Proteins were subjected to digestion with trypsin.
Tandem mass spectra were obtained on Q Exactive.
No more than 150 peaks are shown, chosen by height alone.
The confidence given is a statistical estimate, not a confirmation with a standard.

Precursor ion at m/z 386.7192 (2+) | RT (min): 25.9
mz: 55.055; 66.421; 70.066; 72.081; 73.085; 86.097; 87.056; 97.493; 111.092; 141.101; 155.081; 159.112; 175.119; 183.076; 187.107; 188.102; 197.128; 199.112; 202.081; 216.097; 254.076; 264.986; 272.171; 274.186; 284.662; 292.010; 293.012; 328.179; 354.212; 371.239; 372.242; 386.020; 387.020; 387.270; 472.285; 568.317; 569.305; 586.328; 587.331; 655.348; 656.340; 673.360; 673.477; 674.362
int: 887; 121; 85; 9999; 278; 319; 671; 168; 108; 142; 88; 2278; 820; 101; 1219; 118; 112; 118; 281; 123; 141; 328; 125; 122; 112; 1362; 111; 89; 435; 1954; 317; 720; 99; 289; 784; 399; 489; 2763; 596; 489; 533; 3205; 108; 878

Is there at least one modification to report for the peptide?
No modification to report.

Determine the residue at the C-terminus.
Arginine, i.e. R.

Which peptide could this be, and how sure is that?
1. VSNTPVR: confident, 99%

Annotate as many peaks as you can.
72.081 = V immonium, 673.360 = y6, 586.328 = y5, 159.112 = a2, 371.239 = y3, 187.107 = b2, 674.362 = y6 isotope, 175.119 = y1, 472.285 = y4, 87.056 = N immonium, 587.331 = y5 isotope, 656.340 = y6-NH3, 655.348 = y6-H2O, 569.305 = y5-NH3, 354.212 = y3-NH3, 568.317 = y5-H2O, 372.242 = y3 isotope, 202.081 = internal SN, 73.085 = V immonium isotope, 216.097 = internal NT, 274.186 = y2, 188.102 = internal NT-CO, 284.662 = y5-H2O++, 197.128 = internal PV, 328.179 = y6-H2O++, 70.066 = P immonium

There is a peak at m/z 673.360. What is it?
At m/z 673.360: y6, corresponding to the last 6 residues (SNTPVR), charge 1+.

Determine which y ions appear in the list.
y1, y2, y3, y4, y5 and y6.

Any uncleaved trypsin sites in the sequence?
Missed sites: 0.

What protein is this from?
Paralemmin-1 (PALM, A0A1D5Q535, Macaca mulatta), residues 304 to 310; the same sequence is also encoded elsewhere (other genes: 1).